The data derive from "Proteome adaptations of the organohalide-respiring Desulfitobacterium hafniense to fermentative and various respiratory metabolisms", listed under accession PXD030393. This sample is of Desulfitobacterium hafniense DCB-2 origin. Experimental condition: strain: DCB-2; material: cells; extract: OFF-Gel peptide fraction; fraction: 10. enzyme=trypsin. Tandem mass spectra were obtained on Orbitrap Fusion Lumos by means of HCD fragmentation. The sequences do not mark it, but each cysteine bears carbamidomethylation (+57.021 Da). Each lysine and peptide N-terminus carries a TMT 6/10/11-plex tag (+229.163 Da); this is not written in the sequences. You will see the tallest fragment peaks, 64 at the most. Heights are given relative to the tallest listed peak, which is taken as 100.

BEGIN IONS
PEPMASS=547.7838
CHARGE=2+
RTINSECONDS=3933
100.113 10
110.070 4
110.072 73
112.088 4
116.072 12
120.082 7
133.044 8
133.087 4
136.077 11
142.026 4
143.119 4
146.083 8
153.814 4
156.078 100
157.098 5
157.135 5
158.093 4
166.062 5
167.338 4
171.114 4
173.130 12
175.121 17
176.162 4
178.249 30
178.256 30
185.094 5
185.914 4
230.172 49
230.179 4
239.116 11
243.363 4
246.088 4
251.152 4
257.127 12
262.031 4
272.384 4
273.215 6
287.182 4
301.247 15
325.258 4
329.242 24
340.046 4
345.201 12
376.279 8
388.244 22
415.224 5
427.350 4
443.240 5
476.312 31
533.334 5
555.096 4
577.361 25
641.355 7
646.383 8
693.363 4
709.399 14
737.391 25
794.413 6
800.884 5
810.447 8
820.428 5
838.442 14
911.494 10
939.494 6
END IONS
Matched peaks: 156.078 y1+ +H, 257.127 y2+ +T, 329.242 b1+ +V, 476.312 b2+ +F, 577.361 b3+ +T, 737.391 b4+ +C, 838.442 b5+ +T, 939.494 b6+ +T, 239.116 y2-H2O+, 820.428 b5-H2O+, 301.247 a1+, 709.399 a4+, 810.447 a5+, 911.494 a6+, 110.072 H immonium, 120.082 F immonium, 133.044 C(cam) immonium, 230.172 cleaved tag
Candidates:
- VFTCTTH: very high
Elemental formula: C45[13C]4H76N11[15N]O14S
Error: +9.2 ppm
Backbone bonds with an ion: 6 of 6
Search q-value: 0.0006
Organism: Desulfitobacterium hafniense